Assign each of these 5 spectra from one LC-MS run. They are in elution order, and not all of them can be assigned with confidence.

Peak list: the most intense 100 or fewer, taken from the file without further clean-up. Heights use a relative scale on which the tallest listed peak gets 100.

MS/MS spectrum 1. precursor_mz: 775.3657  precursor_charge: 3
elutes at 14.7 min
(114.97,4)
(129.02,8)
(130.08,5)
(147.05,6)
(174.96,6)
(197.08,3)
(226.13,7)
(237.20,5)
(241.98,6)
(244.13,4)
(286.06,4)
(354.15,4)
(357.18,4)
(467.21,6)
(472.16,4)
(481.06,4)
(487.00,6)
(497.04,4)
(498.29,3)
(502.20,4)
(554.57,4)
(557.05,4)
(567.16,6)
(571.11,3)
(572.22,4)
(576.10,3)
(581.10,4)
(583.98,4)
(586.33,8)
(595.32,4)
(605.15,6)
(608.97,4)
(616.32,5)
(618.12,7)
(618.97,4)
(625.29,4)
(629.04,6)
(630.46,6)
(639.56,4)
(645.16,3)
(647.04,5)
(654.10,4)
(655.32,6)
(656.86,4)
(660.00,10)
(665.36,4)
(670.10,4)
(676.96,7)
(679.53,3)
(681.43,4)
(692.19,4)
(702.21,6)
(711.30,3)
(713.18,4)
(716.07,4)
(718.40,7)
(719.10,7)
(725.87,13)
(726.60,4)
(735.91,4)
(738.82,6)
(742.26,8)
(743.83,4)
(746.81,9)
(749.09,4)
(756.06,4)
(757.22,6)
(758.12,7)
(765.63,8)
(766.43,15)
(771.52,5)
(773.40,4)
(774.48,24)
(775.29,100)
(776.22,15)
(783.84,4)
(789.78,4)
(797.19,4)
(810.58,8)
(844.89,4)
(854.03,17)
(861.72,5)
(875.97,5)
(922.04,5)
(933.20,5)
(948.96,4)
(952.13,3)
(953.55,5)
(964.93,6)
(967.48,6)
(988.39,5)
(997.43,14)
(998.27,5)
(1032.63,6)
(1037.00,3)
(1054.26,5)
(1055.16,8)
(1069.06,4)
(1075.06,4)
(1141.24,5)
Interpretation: STAASSLSAIGGMEKHN[+0.9840]SSGTSSR, 55%
Peaks accounted for:
y1 174.96
y7 681.43
y9 933.20
y14(2+) 718.40
y16(2+) 810.58
y17(2+) 854.03
y20(2+) 997.43
b7 618.12
b12(2+) 502.20
b16-H2O(2+) 756.06

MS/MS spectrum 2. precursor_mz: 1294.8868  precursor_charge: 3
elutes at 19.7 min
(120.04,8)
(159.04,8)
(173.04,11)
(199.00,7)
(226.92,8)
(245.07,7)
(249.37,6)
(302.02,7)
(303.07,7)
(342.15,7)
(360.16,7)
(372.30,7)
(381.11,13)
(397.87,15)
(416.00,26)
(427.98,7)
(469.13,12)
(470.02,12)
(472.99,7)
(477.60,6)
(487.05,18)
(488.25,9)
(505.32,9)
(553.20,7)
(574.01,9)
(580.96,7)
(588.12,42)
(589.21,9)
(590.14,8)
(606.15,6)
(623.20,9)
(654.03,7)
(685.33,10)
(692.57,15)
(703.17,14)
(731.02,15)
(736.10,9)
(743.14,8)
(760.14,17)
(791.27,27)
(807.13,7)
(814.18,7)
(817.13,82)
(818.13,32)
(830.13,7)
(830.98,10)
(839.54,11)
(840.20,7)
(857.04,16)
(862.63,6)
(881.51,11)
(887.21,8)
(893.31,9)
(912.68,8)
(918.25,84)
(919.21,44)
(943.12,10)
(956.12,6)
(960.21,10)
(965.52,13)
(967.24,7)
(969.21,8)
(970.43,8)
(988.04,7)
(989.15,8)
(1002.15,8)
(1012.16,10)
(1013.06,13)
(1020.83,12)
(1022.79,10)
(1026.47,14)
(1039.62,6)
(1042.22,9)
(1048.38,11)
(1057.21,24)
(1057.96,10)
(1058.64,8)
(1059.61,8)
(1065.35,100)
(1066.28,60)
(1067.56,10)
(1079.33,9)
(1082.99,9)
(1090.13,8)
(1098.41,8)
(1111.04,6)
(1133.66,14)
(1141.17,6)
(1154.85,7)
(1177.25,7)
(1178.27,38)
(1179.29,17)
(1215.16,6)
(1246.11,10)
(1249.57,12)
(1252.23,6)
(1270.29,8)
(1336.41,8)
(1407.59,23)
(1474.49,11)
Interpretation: LSESEGQHGSEENENN[+0.9840]GENATSSSASALFTGGDTAGPSR, 70%; else LSESEGQHGSEENENNGEN[+0.9840]ATSSSASALFTGGDTAGPSR, 10%; else LSESEGQHGSEENEN[+0.9840]NGENATSSSASALFTGGDTAGPSR, 5%
Peaks accounted for (first sequence):
y4 416.00
y5 487.05
y6 588.12
y7 703.17
y8 760.14
y9 817.13
y10 918.25
y11 1065.35
y12 1178.27
y14 1336.41
y15 1407.59
y17(2+) 791.27
y22(2+) 1042.22
b7 731.02
b10 1012.16
b11 1141.17
b12 1270.29
b13(2+) 692.57
b15(2+) 814.18
b20(2+) 1057.21
y5-H2O 469.13
y8-NH3 743.14
b12-H2O 1252.23
a2 173.04
a3 302.02
a8 840.20
imm F 120.04
y6 iso1 589.21
y9 iso1 818.13
y10 iso1 919.21
y11 iso1 1066.28
y12 iso1 1179.29

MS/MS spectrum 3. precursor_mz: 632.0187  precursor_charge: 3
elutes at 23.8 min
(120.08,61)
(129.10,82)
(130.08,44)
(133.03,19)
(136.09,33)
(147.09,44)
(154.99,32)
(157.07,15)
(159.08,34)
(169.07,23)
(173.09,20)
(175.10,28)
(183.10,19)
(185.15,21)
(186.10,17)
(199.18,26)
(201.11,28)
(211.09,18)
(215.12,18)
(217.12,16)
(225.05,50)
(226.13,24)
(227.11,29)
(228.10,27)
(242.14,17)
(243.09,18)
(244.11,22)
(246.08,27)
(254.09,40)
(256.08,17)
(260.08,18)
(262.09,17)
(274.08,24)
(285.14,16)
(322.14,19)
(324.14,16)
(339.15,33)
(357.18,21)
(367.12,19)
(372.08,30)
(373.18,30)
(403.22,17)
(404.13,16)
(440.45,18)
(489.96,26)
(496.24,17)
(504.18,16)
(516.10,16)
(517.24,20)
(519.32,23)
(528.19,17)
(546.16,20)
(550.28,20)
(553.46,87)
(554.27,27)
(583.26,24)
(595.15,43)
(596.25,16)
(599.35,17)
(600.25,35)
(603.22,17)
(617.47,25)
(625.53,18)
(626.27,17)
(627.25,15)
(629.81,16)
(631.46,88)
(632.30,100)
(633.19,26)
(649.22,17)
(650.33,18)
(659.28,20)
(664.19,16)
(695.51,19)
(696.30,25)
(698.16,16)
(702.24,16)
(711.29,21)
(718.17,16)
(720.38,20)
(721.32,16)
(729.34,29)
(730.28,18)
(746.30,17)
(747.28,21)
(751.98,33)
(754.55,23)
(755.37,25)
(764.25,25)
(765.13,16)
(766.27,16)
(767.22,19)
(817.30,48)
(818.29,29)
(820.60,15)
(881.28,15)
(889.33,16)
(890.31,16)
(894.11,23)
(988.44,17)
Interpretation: GPVLPIKN[+0.9840]EQPAVVEFR, 85%; else GPVLPIKNEQ[+0.9840]PAVVEFR, 10%
Theoretical neutral mass: 1893.0360 Da
Peaks accounted for (first sequence):
y1 175.10
y2 322.14
y4 550.28
y5 649.22
y6 720.38
y7 817.30
y10(2+) 595.15
y11(2+) 659.28
b2 154.99
b3 254.09
b4 367.12
y1-H2O 157.07
parent-H2O(3+) 626.27
imm F 120.08
y7 iso1 818.29

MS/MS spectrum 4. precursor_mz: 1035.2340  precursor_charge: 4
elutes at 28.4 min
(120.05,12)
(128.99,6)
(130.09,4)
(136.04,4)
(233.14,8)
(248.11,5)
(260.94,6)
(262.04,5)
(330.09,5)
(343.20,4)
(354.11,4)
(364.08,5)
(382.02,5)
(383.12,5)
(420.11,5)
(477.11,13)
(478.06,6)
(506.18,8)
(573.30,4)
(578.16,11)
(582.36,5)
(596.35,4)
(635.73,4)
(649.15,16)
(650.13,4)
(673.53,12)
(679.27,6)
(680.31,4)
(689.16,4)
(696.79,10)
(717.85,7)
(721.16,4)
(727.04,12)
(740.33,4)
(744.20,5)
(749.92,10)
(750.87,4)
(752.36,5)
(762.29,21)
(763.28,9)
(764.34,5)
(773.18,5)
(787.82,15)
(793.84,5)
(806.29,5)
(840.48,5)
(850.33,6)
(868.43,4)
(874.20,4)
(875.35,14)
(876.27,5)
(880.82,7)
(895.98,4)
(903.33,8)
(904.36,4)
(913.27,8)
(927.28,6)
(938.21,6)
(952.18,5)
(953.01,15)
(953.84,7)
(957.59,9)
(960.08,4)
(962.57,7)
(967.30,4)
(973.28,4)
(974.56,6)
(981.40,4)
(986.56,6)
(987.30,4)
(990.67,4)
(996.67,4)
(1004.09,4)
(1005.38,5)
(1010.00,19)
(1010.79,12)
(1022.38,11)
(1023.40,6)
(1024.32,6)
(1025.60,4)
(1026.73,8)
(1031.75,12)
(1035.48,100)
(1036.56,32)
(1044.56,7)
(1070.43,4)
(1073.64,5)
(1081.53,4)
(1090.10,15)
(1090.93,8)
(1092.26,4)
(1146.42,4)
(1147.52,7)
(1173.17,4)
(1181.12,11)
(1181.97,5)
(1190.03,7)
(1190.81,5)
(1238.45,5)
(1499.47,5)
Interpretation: NNNTSKPSHTVDAHTAEVN[+0.9840]C[+57.0215]LSFNPYSEFILATGSADK, 30%; else NN[+0.9840]NTSKPSHTVDAHTAEVNC[+57.0215]LSFNPYSEFILATGSADK, 15%; else NNN[+0.9840]TSKPSHTVDAHTAEVNC[+57.0215]LSFNPYSEFILATGSADK, 15%; else N[+0.9840]NNTSKPSHTVDAHTAEVNC[+57.0215]LSFNPYSEFILATGSADK, 5%
Peaks accounted for (first sequence):
y2 262.04
y4 420.11
y5 477.11
y6 578.16
y7 649.15
y8 762.29
y9 875.35
y10 1022.38
y12 1238.45
y14(2+) 749.92
b6(2+) 330.09
b14(2+) 752.36
b17(2+) 903.33
b19(2+) 1010.00
b19(3+) 673.53
b20(2+) 1090.10
b20(3+) 727.04
b21(2+) 1146.42
b22(2+) 1190.03
b25(3+) 913.27
b27(3+) 996.67
y1-H2O 128.99
y10-NH3 1005.38
b22-H2O(2+) 1181.12
imm F 120.05
imm Y 136.04
y5 iso1 478.06
y7 iso1 650.13
y8 iso1 763.28
y9 iso1 876.27
y10 iso1 1023.40

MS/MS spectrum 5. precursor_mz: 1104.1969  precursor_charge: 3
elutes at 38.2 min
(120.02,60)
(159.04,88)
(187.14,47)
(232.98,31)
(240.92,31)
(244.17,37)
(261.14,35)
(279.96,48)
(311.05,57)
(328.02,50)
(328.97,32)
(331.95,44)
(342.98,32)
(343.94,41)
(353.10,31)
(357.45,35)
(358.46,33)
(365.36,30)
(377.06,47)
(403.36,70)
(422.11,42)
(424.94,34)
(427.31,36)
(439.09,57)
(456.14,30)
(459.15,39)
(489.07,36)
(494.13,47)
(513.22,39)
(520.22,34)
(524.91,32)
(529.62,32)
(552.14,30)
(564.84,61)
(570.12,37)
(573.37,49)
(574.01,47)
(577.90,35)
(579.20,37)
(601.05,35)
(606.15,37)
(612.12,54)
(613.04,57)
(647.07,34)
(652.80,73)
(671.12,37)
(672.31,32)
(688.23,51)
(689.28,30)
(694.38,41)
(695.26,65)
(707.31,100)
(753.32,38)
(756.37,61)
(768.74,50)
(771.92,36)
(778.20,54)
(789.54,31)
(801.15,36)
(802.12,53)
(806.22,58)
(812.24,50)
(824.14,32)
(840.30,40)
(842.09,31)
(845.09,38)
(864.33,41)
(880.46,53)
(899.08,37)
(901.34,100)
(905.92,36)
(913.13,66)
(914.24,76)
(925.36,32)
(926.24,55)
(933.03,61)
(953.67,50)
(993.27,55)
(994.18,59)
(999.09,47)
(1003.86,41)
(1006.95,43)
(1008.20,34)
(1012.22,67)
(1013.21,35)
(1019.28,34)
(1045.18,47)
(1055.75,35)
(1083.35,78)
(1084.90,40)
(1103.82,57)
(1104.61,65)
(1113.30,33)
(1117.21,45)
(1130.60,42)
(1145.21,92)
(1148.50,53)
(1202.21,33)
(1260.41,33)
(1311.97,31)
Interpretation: SDQLFHNGLFIDWLSEM[+15.9949]DPEIVSTQLMK as its M+1 isotope, 30%
Peaks accounted for:
y6 707.31
y7 806.22
y11 1260.41
y14(2+) 812.24
y17(2+) 1019.28
b7 842.09
b8 899.08
b9 1012.22
imm F 120.02
imm W 159.04
b9 iso1 1013.21

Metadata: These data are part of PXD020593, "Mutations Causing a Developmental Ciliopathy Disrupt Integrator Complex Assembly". The study covers Drosophila melanogaster and Homo sapiens. The study identifies INTS13 germline variants in families with an oral-facial-digital ciliopathy and tests how they affect Integrator complex assembly. These runs are affinity pull-downs from nuclear extracts of S2 cells expressing tagged wild-type INTS13, the two patient-derived INTS13 variants, or INTS15, compared with control pull-downs, to identify co-purifying Integrator subunits. Recorded for this sample: strain: S2. Protein digestion was performed with trypsin. Instrument = Orbitrap Fusion. Low-resolution MS/MS; allow 0.5 m/z on fragment masses.